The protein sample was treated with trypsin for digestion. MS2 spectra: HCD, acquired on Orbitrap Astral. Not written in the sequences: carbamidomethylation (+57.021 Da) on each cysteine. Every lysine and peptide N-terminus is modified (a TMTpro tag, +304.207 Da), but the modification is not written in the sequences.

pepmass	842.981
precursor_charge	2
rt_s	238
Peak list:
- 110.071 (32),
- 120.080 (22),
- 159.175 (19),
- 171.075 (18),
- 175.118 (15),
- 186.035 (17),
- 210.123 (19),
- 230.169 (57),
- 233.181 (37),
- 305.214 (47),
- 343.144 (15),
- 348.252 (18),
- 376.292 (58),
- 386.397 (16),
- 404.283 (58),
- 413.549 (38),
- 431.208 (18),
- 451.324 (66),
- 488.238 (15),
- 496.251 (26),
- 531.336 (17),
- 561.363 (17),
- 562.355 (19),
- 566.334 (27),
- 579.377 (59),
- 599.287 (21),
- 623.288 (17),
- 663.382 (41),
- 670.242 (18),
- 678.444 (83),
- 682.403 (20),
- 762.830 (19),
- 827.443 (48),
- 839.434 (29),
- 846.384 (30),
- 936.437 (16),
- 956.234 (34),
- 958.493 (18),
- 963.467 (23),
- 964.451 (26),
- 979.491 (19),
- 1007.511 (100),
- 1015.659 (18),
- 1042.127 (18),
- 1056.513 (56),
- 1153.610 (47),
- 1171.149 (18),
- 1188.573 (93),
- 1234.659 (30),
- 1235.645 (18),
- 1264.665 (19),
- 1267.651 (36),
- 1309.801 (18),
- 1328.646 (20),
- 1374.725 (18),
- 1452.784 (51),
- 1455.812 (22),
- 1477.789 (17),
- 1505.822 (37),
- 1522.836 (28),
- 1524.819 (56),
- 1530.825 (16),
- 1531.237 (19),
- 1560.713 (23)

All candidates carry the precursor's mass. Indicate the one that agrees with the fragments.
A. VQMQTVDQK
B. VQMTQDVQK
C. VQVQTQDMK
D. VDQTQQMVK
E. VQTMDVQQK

VQMTQDVQK, option B.

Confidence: very strong, 99%
Interpreted peaks: 1007.511 b6; 678.444 y3; 451.324 y1; 579.377 y2; 376.292 a1; 404.283 b1; 1153.610 y7; 305.214 whole tag; 663.382 b3; 1234.659 b8; 562.355 y2-NH3; 1264.665 y8-NH3; 561.363 y2-H2O